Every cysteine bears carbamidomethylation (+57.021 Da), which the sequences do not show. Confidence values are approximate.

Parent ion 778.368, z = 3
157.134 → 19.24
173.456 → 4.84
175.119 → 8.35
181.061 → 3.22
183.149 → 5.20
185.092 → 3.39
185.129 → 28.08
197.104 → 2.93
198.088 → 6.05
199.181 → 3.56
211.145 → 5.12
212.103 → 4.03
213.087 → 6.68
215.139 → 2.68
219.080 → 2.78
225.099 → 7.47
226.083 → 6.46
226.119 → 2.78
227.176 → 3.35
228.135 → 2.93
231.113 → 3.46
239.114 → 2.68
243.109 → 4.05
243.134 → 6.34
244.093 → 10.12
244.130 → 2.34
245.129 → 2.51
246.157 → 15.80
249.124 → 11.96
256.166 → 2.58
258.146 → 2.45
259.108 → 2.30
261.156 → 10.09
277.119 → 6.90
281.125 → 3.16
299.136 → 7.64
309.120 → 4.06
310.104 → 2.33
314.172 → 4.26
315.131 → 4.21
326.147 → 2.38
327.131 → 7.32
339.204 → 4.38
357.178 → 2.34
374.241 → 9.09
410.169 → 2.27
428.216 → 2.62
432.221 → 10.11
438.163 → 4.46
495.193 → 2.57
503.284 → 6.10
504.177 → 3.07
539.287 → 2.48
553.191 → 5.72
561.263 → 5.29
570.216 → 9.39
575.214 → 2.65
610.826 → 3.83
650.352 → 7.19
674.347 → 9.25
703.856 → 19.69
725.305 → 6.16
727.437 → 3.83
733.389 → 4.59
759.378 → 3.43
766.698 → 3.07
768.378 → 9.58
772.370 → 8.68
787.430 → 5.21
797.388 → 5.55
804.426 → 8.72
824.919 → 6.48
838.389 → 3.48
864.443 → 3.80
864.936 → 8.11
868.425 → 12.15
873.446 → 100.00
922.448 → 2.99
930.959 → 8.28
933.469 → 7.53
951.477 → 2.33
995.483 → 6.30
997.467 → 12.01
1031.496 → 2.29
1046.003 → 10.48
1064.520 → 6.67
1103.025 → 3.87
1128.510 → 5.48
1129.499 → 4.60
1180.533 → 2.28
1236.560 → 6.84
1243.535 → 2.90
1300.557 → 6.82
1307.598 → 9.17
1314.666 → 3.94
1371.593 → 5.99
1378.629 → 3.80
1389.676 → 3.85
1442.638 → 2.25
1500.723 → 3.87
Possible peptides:
1) QNTEDPLEGERNYLLEGEAR (90%)
Intensity explained: 49% | Backbone bonds with an ion: 15 of 19 | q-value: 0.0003 | Species: Fusobacterium nucleatum | Neutral mass: 2332.082 Da | Order not shown by the fragments: G9-E10, R11-Y13, G17-E18
Assigned peaks: 175.119 [y1+], 183.149 [PL-CO internal], 185.092 [DP-CO internal], 199.181 [LL-CO internal], 211.145 [PL internal], 213.087 [DP internal], 215.139 [LE-CO internal], 225.099 [b2-H2O+], 226.083 [b2-NH3+], 227.176 [LL internal], 243.109 [b2+], 243.134 [LE internal], 246.157 [y2+], 326.147 [b3-H2O+], 327.131 [b3-NH3+], 432.221 [y4+], 561.263 [y5+], 570.216 [b5-H2O+], 610.826 [y10++], 674.347 [y6+], 703.856 [y12++], 759.378 [y13-H2O++], 768.378 [y13++], 772.370 [precursor-H2O+++], 787.430 [y7+], 824.919 [y14++], 864.443 [y15-H2O++], 864.936 [y15-NH3++], 873.446 [y15++], 922.448 [y16-NH3++], 930.959 [y16++], 933.469 [y8-NH3+], 995.483 [y17++], 1046.003 [y18++], 1103.025 [y19++], 1389.676 [y12-NH3+]
Likely interfering peptide: IAAGDMEAM(+15.99)FELNK/2 at m/z 778.36, with 185.129 [b2+], 256.166 [b3+], 261.156 [y2+], 374.241 [y3+], 428.216 [b5+], 503.284 [y4+], 650.352 [y5+], 797.388 [y6+], 868.425 [y7+], 997.467 [y8+], 1128.510 [y9+], 1243.535 [y10+], 1300.557 [y11+], 1371.593 [y12+], 1442.638 [y13+]

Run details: The origin of the sample is Fusobacterium nucleatum subsp. nucleatum ATCC 23726. Conditions of this sample: strain: ATCC 23726; material: cells; genome: NZ_CP028109.1. The sample was digested using trypsin. The measurements used Orbitrap Fusion as the mass spectrometer and HCD for fragmentation.